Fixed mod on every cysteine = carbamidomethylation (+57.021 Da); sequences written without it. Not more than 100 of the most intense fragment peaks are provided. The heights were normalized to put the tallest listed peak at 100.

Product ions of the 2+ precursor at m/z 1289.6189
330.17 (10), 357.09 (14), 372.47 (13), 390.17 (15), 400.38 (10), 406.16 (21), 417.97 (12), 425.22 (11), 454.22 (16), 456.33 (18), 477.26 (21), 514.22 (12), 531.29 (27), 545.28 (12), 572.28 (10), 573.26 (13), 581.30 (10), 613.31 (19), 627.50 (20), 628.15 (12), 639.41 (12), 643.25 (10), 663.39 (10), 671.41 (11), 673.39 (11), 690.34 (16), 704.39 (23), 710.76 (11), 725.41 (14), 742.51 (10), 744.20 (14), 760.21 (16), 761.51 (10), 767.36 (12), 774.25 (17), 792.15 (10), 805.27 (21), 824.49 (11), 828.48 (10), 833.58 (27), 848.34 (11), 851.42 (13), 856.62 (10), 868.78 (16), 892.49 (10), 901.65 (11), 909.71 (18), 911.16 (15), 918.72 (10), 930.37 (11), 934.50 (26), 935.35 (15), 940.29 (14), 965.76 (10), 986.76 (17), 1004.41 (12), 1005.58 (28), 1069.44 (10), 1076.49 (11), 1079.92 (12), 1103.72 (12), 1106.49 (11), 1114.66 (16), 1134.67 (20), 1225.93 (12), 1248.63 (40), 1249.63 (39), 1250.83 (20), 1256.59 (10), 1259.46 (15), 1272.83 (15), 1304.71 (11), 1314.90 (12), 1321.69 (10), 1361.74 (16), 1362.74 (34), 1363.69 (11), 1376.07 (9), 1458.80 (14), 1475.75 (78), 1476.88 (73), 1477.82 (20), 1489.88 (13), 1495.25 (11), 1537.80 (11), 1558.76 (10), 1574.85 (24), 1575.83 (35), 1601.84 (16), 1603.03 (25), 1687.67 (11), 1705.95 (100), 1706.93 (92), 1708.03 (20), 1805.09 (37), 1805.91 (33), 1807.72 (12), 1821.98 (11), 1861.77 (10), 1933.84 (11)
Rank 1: MATNINEVMVNINEATEQVASGSR
Certainty: 99%
Other contenders: none close
Formula: C104H176N32O40S2
Monoisotopic mass: 2577.2163 Da
Precursor mass error: +2.7 ppm
Bond coverage: 15 of 23
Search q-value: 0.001
Measured neutral mass: 2577.223 Da
Ion assignments:
406.16,y(4)
477.26,y(5)
704.39,y(7)
833.58,y(8)
934.50,y(9)
1005.58,y(10)
1134.67,y(11)
1248.63,y(12)
1361.74,y(13)
1475.75,y(14)
1574.85,y(15)
1705.95,y(16)
1805.09,y(17)
1933.84,y(18)
531.29,b(5)
774.25,b(7)
1004.41,b(9)
1103.72,b(10)
514.22,b(5)-NH3
390.17,a(4)
935.35,y(9) M+1
1249.63,y(12) M+1
1476.88,y(14) M+1
1706.93,y(16) M+1
1805.91,y(17) M+1

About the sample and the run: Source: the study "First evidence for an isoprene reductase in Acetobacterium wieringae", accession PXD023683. Experimental condition: organism: enrichment culture (Acetobacterium wieringae and Comamonas sp.); material: cells; medium: H2/bicarbonate minimal medium; treatment: isoprene; time: 10 days. Digested with trypsin. How were the spectra acquired? On Orbitrap Fusion Lumos, using HCD. Fragment m/z values are accurate only to about 0.5.